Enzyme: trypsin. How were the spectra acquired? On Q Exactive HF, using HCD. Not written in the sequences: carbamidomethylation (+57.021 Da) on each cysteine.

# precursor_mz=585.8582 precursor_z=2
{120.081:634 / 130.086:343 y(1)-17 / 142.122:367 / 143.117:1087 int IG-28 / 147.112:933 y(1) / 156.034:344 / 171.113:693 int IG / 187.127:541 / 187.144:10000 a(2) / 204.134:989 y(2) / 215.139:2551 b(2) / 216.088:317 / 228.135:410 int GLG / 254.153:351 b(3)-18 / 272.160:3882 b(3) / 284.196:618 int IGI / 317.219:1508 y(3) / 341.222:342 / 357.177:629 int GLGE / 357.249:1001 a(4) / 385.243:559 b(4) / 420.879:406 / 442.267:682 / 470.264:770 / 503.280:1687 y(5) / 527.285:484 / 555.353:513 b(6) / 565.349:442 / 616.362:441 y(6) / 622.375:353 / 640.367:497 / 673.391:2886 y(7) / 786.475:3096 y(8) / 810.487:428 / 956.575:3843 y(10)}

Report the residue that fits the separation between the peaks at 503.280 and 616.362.
The two peaks differ by 113.082; this matches leucine or isoleucine (L/I), residue mass 113.084.

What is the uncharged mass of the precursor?
The expression (m/z − 1.00728) × 2 evaluates to 1169.702 Da.

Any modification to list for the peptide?
No, none to report.

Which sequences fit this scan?
TIGIIGLGEIGK
Estimated probability: 0.99

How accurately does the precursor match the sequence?
A theoretical m/z of 585.8583 puts the error at -0.1 ppm.